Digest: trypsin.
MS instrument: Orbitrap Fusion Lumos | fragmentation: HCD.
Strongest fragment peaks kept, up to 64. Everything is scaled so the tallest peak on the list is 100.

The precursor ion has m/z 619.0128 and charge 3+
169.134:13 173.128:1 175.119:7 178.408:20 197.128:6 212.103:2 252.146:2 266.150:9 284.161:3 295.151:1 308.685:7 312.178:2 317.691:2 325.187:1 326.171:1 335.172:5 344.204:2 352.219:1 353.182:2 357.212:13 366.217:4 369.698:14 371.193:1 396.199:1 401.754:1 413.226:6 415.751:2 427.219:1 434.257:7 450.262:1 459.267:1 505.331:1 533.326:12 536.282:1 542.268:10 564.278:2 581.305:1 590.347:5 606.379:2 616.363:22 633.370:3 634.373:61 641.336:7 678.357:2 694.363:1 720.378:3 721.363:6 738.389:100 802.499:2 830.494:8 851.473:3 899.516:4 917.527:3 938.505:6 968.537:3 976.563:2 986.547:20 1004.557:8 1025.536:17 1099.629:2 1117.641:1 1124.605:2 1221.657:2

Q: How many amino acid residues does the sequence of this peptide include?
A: The peptide is 14 residues long.

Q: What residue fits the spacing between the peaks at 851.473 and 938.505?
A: A residue mass of 87.032, that of serine (S), matches the observed gap of 87.032.

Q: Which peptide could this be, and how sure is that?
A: [TMTpro]-EVTPVSSIPVETHR
Confidence: 0.99

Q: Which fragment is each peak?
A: 175.12: y1+ | 312.18: y2+ | 413.23: y3+ | 542.27: y4+ | 641.34: y5+ | 738.39: y6+ | 369.70: y6++ | 851.47: y7+ | 938.51: y8+ | 1025.54: y9+ | 1124.61: y10+ | 1221.66: y11+ | 434.26: b1+ | 533.33: b2+ | 634.37: b3+ | 830.49: b5+ | 917.53: b6+ | 1004.56: b7+ | 1117.64: b8+ | 295.15: y2-NH3+ | 396.20: y3-NH3+ | 720.38: y6-H2O+ | 721.36: y6-NH3+ | 616.36: b3-H2O+ | 899.52: b6-H2O+ | 986.55: b7-H2O+ | 1099.63: b8-H2O+ | 505.33: a2+ | 606.38: a3+ | 802.50: a5+ | 976.56: a7+ | 169.13: internal PV-CO | 197.13: internal PV | 266.15: internal PVS-H2O | 284.16: internal PVS | 326.17: internal PVE | 371.19: internal PVSS | 427.22: internal PVET | 564.28: internal PVETH

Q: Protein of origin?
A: Endoplasmic reticulum transmembrane helix translocase (ATP13A1, Q9HD20), residues 556 to 569.

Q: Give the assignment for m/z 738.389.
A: m/z 738.389 is due to y6+, that is, the last 6 residues (PVETHR), charge 1+.